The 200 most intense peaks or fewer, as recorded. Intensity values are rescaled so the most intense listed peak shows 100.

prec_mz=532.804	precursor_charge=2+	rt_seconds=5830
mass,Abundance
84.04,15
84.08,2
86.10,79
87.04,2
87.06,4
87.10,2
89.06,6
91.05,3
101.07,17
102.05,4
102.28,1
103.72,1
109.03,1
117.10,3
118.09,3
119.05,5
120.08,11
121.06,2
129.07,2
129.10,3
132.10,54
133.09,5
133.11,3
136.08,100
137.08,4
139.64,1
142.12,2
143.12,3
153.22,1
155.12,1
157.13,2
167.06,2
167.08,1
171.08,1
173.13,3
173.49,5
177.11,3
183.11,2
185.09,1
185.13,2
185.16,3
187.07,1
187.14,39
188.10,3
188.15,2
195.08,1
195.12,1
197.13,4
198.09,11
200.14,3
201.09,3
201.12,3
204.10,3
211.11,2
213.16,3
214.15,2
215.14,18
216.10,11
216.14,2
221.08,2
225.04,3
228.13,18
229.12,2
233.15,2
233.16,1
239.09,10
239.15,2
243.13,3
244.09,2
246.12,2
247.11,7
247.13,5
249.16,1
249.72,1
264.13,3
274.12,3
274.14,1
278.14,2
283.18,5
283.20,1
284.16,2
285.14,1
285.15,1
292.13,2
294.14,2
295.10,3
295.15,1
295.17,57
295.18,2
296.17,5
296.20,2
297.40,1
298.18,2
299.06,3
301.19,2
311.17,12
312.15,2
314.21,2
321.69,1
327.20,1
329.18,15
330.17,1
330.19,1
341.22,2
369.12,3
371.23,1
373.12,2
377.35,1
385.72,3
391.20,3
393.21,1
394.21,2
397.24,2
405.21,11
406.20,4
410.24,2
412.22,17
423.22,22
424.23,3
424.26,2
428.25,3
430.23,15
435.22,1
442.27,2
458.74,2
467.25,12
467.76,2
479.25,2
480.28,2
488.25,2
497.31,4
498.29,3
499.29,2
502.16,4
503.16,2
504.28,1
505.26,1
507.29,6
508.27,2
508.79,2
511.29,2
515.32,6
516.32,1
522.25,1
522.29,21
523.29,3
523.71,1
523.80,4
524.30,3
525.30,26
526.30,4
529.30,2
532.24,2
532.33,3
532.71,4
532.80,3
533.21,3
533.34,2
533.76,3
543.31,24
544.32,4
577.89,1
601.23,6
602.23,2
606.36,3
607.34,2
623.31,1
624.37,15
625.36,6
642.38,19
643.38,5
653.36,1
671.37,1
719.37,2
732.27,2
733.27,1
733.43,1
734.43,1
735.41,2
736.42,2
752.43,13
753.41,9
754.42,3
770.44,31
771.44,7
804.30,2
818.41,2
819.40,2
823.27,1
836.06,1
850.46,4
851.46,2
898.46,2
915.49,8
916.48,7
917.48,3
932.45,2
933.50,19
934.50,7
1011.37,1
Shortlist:
- TLNTIVQYL	99%
Chemical formula: C49H81N11O15
Matched intensity: 73%
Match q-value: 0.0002
Protein match: Transmembrane protein 209 (TMEM209, Q96SK2)
Organism: Homo sapiens
Precursor neutral mass: 1063.593 Da
Order not fixed by the main ion series: T1-L2
Fragment assignments: 84.04 (immonium Q-NH3), 86.10 (immonium L/I), 87.06 (immonium N), 87.10 (immonium L/I M+1), 101.07 (immonium Q), 132.10 (y(1)+), 133.11 (y(1)+ M+1), 136.08 (immonium Y), 137.08 (immonium Y M+1), 185.16 (internal-IV-CO), 187.14 (a(2)+), 188.10 (internal-NT-CO), 188.15 (a(2)+ M+1), 197.13 (b(2)-H2O+), 198.09 (internal-NT-H2O), 200.14 (internal-LN-CO), 213.16 (internal-IV), 215.14 (b(2)+), 216.10 (internal-NT), 216.14 (b(2)+ M+1), 228.13 (internal-LN), 264.13 (internal-QY-CO), 292.13 (internal-QY), 295.17 (y(2)+), 296.17 (y(2)+ M+1), 296.20 (internal-TIV-H2O), 301.19 (a(3)+), 311.17 (b(3)-H2O+), 312.15 (b(3)-NH3+), 314.21 (internal-TIV), 329.18 (b(3)+), 330.19 (b(3)+ M+1), 341.22 (internal-IVQ), 391.20 (internal-VQY), 405.21 (y(3)-H2O+), 406.20 (y(3)-NH3+), 412.22 (b(4)-H2O+), 423.22 (y(3)+), 424.23 (y(3)+ M+1), 428.25 (internal-NTIV), 430.23 (b(4)+), 442.27 (internal-LNTI), 504.28 (y(4)-H2O+), 505.26 (y(4)-NH3+), 515.32 (a(5)+), 516.32 (a(5)+ M+1), 522.29 (y(4)+), 523.29 (y(4)+ M+1), 523.80 (precursor-H2O++), 524.30 (precursor-H2O++ M+1), 525.30 (b(5)-H2O+), 526.30 (b(5)-H2O+ M+1), 532.80 (precursor++), 543.31 (b(5)+), 544.32 (b(5)+ M+1), 624.37 (b(6)-H2O+), 625.36 (b(6)-NH3+), 642.38 (b(6)+), 643.38 (b(6)+ M+1), 736.42 (y(6)+), 752.43 (b(7)-H2O+), 753.41 (b(7)-NH3+), 754.42 (b(7)-NH3+ M+1), 770.44 (b(7)+), 771.44 (b(7)+ M+1), 850.46 (y(7)+), 851.46 (y(7)+ M+1), 915.49 (b(8)-H2O+), 916.48 (b(8)-NH3+), 917.48 (b(8)-NH3+ M+1), 933.50 (b(8)+), 934.50 (b(8)+ M+1)

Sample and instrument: Sample origin: Homo sapiens. These peptides were analyzed without prior protease digestion. Data were collected with HCD fragmentation on Orbitrap Fusion.